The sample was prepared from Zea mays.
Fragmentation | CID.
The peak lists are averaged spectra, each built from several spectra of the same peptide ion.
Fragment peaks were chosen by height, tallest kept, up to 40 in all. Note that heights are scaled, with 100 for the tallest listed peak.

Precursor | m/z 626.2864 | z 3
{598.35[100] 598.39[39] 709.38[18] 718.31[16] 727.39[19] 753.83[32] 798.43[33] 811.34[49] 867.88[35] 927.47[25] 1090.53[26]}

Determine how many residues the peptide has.
17 residues long.

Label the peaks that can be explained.
  598.35 y5
  709.38 y6-H2O
  718.31 y12 2+
  727.39 y6
  753.83 y13 2+
  798.43 y7
  811.34 y14 2+
  867.88 y15 2+
  927.47 y8
  1090.53 y9

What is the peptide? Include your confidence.
AALDADDDYEAEPPKEK (confidence 0.99)

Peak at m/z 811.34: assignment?
The ion observed at m/z 811.34 is y14 2+. It represents the last 14 residues (DADDDYEAEPPKEK), charge 2+.

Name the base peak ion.
m/z: 598.35 | Ion: y5 | Description: the last 5 residues (PPKEK), charge 1+